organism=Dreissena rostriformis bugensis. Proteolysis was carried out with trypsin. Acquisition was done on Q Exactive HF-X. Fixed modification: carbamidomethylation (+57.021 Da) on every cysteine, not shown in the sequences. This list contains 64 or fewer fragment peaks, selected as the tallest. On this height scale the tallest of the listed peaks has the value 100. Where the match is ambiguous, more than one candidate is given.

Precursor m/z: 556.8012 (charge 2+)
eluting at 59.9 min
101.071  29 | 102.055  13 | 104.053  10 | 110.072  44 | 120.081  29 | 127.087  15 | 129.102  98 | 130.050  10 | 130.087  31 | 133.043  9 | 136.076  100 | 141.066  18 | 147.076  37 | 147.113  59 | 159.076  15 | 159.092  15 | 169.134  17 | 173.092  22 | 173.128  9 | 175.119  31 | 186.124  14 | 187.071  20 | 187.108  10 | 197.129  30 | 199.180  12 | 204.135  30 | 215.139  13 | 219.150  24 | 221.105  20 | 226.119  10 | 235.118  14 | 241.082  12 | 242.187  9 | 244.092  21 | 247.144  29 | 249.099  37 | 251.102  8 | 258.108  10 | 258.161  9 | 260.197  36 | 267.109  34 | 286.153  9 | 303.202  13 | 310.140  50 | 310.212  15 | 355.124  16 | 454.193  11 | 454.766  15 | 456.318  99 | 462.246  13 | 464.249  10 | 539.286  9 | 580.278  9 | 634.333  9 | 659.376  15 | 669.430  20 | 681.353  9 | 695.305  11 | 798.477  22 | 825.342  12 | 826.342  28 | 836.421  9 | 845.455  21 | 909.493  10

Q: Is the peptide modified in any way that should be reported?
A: Negative.

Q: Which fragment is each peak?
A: 147.113 (y(1)+ +K) | 260.197 (y(2)+ +L) | 456.318 (y(4)+ +PV) | 669.430 (y(6)+ +NV) | 798.477 (y(7)+ +E) | 187.071 (b(2)+ +AD) | 129.102 (y(1)-H2O+) | 130.087 (y(1)-NH3+) | 242.187 (y(2)-H2O+) | 454.766 (y(8)-H2O++) | 159.076 (a(2)+) | 310.212 (PVL internal) | 101.071 (immonium Q) | 102.055 (immonium E)

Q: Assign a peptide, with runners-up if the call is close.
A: ADQENVPVLK (very high, 99%)

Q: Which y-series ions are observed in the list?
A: y1, y2, y4, y6 and y7.

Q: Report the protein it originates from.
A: Sodium/potassium-transporting ATPase subunit alpha (DPMN_079356, A0A9D3YSY5, Dreissena polymorpha), residues 443 to 452 (not unique: other genes encoding it, 1).

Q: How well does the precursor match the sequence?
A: Theoretical m/z 556.8009; mass error +0.5 ppm.